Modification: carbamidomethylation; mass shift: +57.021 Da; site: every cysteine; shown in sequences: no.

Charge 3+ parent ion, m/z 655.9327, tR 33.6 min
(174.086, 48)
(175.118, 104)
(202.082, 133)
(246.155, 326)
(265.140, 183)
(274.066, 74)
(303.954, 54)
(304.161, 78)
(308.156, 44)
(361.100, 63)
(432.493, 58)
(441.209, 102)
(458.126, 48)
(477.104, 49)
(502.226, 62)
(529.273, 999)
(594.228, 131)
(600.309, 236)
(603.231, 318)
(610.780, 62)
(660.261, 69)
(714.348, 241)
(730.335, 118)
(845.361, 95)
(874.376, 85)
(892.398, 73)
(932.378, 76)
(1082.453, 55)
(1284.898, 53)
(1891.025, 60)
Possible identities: {"NSSGAQDSTDECNAPADAR": 0.99}
PTMs: only the fixed ones | Precursor mass error: -0.2 ppm | Share of listed intensity explained: 61% | Backbone bonds with an ion: 9 of 18 | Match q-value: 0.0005
Explained peaks:
(174.086, 48) <a2>
(175.118, 104) <y1>
(202.082, 133) <b2>
(246.155, 326) <y2>
(265.140, 183) <y5(2+)>
(274.066, 74) <unassigned>
(303.954, 54) <unassigned>
(304.161, 78) <unassigned>
(308.156, 44) <unassigned>
(361.100, 63) <unassigned>
(432.493, 58) <unassigned>
(441.209, 102) <unassigned>
(458.126, 48) <unassigned>
(477.104, 49) <unassigned>
(502.226, 62) <y9(2+)>
(529.273, 999) <y5>
(594.228, 131) <unassigned>
(600.309, 236) <y6>
(603.231, 318) <unassigned>
(610.780, 62) <unassigned>
(660.261, 69) <b7>
(714.348, 241) <y7>
(730.335, 118) <unassigned>
(845.361, 95) <unassigned>
(874.376, 85) <y8>
(892.398, 73) <unassigned>
(932.378, 76) <unassigned>
(1082.453, 55) <unassigned>
(1284.898, 53) <unassigned>
(1891.025, 60) <unassigned>

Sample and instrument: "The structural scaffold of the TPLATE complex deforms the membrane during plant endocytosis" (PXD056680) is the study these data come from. Organism: Arabidopsis thaliana. Proteins were digested with trypsin.